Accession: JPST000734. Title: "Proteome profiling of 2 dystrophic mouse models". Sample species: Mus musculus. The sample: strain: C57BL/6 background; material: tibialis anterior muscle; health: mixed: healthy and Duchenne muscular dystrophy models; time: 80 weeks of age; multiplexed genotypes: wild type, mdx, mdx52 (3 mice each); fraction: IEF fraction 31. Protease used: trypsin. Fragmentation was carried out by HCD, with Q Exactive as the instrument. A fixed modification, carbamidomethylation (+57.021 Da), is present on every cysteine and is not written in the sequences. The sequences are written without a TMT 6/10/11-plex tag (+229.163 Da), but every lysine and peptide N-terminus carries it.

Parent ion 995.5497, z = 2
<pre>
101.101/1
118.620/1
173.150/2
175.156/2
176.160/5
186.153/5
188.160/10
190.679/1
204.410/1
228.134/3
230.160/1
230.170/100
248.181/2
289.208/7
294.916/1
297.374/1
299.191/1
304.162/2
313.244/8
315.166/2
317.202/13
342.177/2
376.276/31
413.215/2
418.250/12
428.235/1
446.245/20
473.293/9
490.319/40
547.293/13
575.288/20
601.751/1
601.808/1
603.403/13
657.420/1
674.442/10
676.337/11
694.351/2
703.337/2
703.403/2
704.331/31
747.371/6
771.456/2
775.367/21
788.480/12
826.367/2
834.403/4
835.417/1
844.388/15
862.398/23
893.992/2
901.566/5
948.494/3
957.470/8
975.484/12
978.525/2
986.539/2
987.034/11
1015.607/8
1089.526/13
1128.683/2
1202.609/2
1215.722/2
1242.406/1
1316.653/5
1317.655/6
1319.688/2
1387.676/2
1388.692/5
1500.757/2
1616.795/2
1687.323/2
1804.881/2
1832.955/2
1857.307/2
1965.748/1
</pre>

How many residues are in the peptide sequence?
The peptide has 14 residues.

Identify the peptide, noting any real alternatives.
SEEEASINLNAINK [secure, 99%]

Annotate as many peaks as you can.
- 376.276: y1 +K
- 490.319: y2 +N
- 603.403: y3 +I
- 674.442: y4 +A
- 788.480: y5 +N
- 901.566: y6 +L
- 1015.607: y7 +N
- 1128.683: y8 +I
- 1215.722: y9 +S
- 317.202: b1 +S
- 446.245: b2 +E
- 575.288: b3 +E
- 704.331: b4 +E
- 775.367: b5 +A
- 862.398: b6 +S
- 975.484: b7 +I
- 1089.526: b8 +N
- 1202.609: b9 +L
- 1316.653: b10 +N
- 473.293: y2-NH3
- 657.420: y4-NH3
- 771.456: y5-NH3
- 428.235: b2-H2O
- 844.388: b6-H2O
- 957.470: b7-H2O
- 289.208: a1
- 418.250: a2
- 547.293: a3
- 676.337: a4
- 747.371: a5
- 834.403: a6
- 986.539: parent-H2O^2
- 987.034: parent-NH3^2
- 228.134: int(IN)
- 315.166: int(SIN)
- 342.177: int(NLN)
- 413.215: int(NLNA)
- 230.170: cleaved tag
- 1317.655: b10 M+1

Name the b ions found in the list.
b1, b2, b3, b4, b5, b6, b7, b8, b9 and b10.